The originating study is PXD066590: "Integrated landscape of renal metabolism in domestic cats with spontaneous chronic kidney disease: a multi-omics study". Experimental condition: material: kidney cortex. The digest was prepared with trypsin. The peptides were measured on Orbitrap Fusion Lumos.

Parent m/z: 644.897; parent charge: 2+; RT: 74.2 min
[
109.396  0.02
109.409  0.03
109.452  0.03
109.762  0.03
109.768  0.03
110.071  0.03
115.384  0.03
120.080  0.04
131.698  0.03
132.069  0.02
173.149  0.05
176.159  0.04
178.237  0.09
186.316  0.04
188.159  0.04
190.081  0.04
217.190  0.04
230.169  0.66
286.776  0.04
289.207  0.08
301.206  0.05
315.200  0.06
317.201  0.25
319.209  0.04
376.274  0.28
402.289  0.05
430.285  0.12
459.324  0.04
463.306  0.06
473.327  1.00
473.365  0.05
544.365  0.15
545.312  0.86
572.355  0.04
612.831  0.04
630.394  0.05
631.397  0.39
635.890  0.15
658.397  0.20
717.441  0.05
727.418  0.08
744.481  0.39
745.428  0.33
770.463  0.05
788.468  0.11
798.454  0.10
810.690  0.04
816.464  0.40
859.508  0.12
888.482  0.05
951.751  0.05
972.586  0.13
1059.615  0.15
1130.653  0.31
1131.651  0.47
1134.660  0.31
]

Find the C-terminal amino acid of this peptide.
It is lysine (K).

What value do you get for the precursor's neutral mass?
The expression (m/z − 1.00728) × 2 evaluates to 1287.779 Da.

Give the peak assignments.
230.169 = tag ion; 289.207 = a1+; 317.201 = b1+; 376.274 = y1+; 402.289 = a2+; 430.285 = b2+; 473.327 = y2+; 544.365 = y3+; 545.312 = b3+; 631.397 = y4+; 635.890 = precursor-H2O++; 658.397 = b4+; 727.418 = b5-H2O+; 744.481 = y5+; 745.428 = b5+; 788.468 = a6+; 798.454 = b6-H2O+; 816.464 = b6+; 859.508 = y6+; 972.586 = y7+

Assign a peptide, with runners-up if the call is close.
[TMT6plex]-SLDISAPK[TMT6plex] 0.99

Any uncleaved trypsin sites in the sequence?
None.

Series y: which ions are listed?
y1, y2, y3, y4, y5, y6 and y7.

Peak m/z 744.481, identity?
Ion y5+ is the peak at m/z 744.481: the last 5 residues (ISAPK), charge 1+.

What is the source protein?
AHNAK nucleoprotein (AHNAK, A0ABI8ARF9), residues 4818 to 4825.